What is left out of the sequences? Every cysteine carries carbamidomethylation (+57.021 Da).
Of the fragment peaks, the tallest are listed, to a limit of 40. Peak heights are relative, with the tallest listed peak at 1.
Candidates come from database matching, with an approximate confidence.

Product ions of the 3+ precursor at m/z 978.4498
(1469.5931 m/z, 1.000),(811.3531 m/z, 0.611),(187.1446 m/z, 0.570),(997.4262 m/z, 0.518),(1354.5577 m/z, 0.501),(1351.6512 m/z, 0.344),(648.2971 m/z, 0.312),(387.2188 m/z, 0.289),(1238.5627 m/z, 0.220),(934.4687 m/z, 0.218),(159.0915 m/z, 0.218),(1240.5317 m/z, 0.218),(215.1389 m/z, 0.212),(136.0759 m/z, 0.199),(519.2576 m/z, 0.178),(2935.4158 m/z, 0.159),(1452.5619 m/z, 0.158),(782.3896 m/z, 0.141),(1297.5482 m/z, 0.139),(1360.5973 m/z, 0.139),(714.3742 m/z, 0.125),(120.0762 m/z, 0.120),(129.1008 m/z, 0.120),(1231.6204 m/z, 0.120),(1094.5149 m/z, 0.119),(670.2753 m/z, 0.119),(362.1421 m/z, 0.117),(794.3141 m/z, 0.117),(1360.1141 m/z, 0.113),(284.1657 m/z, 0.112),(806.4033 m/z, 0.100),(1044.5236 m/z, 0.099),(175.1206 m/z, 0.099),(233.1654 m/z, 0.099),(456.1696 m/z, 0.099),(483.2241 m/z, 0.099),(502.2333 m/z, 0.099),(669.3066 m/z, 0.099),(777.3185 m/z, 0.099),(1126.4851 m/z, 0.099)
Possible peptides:
1. TLSAYLEKGDCIIDGGNEWYENTER, probability 99%
Modified residues: only the fixed ones; Intensity explained: 70%; Bond coverage: 13 of 24; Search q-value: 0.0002; Protein: 6-phosphogluconate dehydrogenase, decarboxylating (E5676_scaffold169G002140, A0A5A7T840); Location: 115-139; Taxon: Cucumis melo; Precursor neutral mass: 2932.328 Da
Peak identities: immonium Y 136.0759, immonium W 159.0915, y1 175.1206, a2 187.1446, b2 215.1389, b3-H2O 284.1657, y4-NH3 502.2333, y4 519.2576, y5 648.2971, y6 811.3531, y7 997.4262, y8 1126.4851, b11 1238.5627, y9 1240.5317, y10 1297.5482, b12 1351.6512, y11 1354.5577, y23²⁺ 1360.1141, y12-NH3 1452.5619, y12 1469.5931

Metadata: Sample organism: Cucumis melo var. momordica. Sample details: material: phloem sap extracellular vesicles. Peptides were produced with trypsin as the protease. Measured on TripleTOF 5600.